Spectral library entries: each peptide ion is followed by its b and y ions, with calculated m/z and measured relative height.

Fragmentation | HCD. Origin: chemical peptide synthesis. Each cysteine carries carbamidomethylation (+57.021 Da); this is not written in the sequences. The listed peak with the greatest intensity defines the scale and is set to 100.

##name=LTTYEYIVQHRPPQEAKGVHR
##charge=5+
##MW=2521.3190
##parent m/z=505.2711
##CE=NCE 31
质荷比 | 相对强度 % | 归属
175.119 | 19 | y1
215.139 | 33 | b2
234.638 | 3 | y4++
298.685 | 4 | y5++
312.178 | 4 | y2
334.204 | 22 | y6++
468.268 | 24 | y4
471.260 | 40 | y12+++
513.947 | 23 | y13+++
546.969 | 75 | y14+++
559.807 | 24 | y10++
584.664 | 52 | y15+++
619.316 | 5 | b15+++
637.857 | 24 | y11++
639.018 | 91 | y16+++
682.033 | 100 | y17+++
706.387 | 55 | y12++
736.387 | 46 | y18+++
770.070 | 6 | y19+++
770.416 | 47 | y13++
819.950 | 43 | y14++
876.492 | 14 | y15++
END

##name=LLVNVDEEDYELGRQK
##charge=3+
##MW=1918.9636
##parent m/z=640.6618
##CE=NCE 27
质荷比 | 相对强度 % | 归属
147.113 | 1 | y1
227.175 | 35 | b2
275.171 | 1 | y2
301.193 | 1 | y5++
326.244 | 3 | b3
431.272 | 1 | y3
440.287 | 2 | b4
447.246 | 2 | y7++
488.294 | 4 | y4
504.759 | 1 | y8++
539.355 | 1 | b5
569.280 | 1 | y9++
601.378 | 4 | y5
633.802 | 6 | y10++
691.315 | 21 | y11++
730.421 | 2 | y6
740.849 | 17 | y12++
797.871 | 55 | y13++
823.407 | 1 | b14++
847.405 | 100 | y14++
893.484 | 4 | y7
903.947 | 13 | y15++
1008.511 | 2 | y8
1027.494 | 1 | b9
1137.553 | 2 | y9
1266.596 | 2 | y10
1381.623 | 3 | y11
1480.691 | 1 | y12
END

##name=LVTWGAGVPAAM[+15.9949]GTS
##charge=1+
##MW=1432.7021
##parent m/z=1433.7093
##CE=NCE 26
质荷比 | 相对强度 % | 归属
411.154 | 1 | y4
482.192 | 2 | y5
650.281 | 100 | y7
685.367 | 6 | b7
749.350 | 3 | y8
784.435 | 13 | b8
806.371 | 4 | y9
877.408 | 2 | y10
934.430 | 6 | y11
952.525 | 2 | b10
1023.562 | 2 | b11
1120.509 | 3 | y12
1170.598 | 3 | b12
1221.557 | 2 | y13
1328.667 | 1 | b14
END

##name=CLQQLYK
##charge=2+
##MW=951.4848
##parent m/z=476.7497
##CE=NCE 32
质荷比 | 相对强度 % | 归属
147.113 | 100 | y1
310.176 | 81 | y2
423.260 | 43 | y3
551.319 | 34 | y4
END

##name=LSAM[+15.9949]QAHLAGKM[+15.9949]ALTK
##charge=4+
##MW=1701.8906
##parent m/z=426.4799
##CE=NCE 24
质荷比 | 相对强度 % | 归属
147.113 | 5 | y1
201.123 | 13 | b2
248.160 | 2 | y2
290.162 | 1 | y5++
361.245 | 1 | y3
378.179 | 1 | b7++
382.720 | 1 | y7++
386.222 | 1 | y11+++
428.908 | 1 | y12+++
432.282 | 2 | y4
448.225 | 1 | b13+++
474.781 | 4 | y9++
477.920 | 20 | y13+++
485.920 | 1 | b14+++
501.599 | 63 | y14+++
519.602 | 1 | b15+++
530.609 | 100 | y15+++
543.310 | 6 | y10++
578.829 | 8 | y11++
642.858 | 19 | y12++
671.834 | 1 | b13++
716.376 | 23 | y13++
751.895 | 1 | y14++
755.350 | 1 | b7
764.433 | 2 | y7
835.471 | 2 | y8
END